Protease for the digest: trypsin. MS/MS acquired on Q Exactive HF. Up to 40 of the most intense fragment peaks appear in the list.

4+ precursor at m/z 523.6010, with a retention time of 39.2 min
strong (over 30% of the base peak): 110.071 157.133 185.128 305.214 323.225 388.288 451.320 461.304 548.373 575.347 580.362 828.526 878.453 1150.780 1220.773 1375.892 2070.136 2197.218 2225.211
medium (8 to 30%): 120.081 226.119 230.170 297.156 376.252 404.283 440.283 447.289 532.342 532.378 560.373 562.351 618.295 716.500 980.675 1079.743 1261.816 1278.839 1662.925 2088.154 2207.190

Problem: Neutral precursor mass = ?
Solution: 2090.375 Da, calculated as (m/z − 1.00728) × 4.

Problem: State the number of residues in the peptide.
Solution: Residue count: 11.

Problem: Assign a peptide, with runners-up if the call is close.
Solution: ALVK[TMTpro]PQAVK[TMTpro]PK[TMTpro], 99%

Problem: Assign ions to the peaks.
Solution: y7 1375.892; y2 548.373; intact tag 305.214; y1 451.320; a2 157.133; b2 185.128; y5 1150.780; internal-PQAVK[TMTpro] 828.526; y3 980.675; b4 716.500; y4 1079.743; internal-PQA 297.156; y6-NH3 1261.816; y6 1278.839